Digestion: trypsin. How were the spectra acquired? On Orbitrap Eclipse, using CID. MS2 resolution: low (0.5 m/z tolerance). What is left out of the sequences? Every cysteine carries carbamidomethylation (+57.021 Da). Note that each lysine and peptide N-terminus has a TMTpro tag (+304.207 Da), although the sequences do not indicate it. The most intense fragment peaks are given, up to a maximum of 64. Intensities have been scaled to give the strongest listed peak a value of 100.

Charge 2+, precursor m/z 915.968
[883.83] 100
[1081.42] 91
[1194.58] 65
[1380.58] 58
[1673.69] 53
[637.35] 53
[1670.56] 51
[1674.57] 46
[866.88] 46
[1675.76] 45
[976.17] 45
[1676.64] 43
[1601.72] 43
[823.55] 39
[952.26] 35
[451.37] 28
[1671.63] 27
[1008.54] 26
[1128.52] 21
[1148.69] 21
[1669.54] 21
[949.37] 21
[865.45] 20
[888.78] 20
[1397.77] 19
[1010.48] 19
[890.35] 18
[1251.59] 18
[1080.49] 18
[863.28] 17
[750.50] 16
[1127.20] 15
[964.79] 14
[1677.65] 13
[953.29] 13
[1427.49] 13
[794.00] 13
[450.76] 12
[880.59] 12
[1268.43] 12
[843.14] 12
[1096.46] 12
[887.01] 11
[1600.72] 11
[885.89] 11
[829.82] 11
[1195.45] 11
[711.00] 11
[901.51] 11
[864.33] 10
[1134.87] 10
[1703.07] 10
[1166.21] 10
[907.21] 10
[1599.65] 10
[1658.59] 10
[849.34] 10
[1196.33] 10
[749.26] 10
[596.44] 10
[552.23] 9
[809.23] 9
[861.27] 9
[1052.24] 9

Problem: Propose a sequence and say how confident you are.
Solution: EEMEEELGEK
Est. probability: 0.99

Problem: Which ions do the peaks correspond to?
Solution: 451.37 [y(1)], 637.35 [y(3)], 750.50 [y(4)], 823.55 [b(4)], 907.21 [parent-H2O 2+], 952.26 [b(5)], 953.29 [b(5) isotope], 1008.54 [y(6)], 1081.42 [b(6)], 1194.58 [b(7)], 1195.45 [b(7) isotope], 1251.59 [b(8)], 1380.58 [b(9)], 1397.77 [y(9)]